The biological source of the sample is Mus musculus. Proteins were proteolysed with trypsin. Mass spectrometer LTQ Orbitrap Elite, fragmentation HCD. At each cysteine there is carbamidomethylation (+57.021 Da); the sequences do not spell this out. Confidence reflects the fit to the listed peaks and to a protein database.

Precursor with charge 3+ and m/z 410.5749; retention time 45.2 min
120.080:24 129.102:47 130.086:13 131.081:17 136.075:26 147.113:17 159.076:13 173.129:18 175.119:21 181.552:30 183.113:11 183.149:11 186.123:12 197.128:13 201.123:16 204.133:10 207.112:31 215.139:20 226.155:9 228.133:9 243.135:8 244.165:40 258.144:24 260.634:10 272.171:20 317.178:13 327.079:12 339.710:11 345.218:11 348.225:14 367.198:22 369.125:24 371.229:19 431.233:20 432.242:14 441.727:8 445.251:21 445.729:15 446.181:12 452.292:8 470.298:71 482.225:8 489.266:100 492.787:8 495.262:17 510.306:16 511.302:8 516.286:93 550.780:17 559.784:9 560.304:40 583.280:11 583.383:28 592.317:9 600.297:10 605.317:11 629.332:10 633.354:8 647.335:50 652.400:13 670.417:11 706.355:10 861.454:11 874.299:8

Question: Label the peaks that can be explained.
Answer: y1 at 147.113 | y2 at 244.165 | y4 at 432.242 | y5 at 489.266 | y6 at 560.304 | y7 at 647.335 | b2 at 258.144 | b3 at 371.229 | b4 at 470.298 | b5 at 583.383 | b6 at 670.417 | y1-18 at 129.102 | y1-17 at 130.086 | y2-18 at 226.155 | y7-18 at 629.332 | b4-18 at 452.292 | b6-18 at 652.400

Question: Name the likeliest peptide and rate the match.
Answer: KEIVLSAGSTPK
Certainty: confident
Other contenders: none

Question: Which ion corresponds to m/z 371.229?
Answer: m/z 371.229 represents b3, namely the first 3 residues (KEI), charge 1+.

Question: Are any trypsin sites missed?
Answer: The count is 1, after K1.

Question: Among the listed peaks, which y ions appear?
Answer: y1, y2, y4, y5, y6 and y7.